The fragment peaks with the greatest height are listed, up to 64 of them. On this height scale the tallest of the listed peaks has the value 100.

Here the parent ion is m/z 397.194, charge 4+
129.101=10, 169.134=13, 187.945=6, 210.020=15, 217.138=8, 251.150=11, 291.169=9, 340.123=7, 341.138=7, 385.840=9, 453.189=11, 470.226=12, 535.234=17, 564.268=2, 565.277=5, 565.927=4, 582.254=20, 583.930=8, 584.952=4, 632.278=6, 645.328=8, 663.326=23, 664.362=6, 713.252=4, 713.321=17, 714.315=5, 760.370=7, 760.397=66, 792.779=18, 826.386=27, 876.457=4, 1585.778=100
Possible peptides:
1) LMELHSDPKEDSGK (high)
Modifications: none
Chemical formula: C66H108N18O25S
Calculated monoisotopic mass: 1584.7454 Da
Precursor neutral mass: 1584.747 Da
Labelled peaks: 217.138 is a2, 291.169 is y3, 470.226 is internal DPKE, 535.234 is y5, 645.328 is y6-H2O, 663.326 is y6, 760.397 is y7, 826.386 is b7

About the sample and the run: The digesting enzyme was trypsin.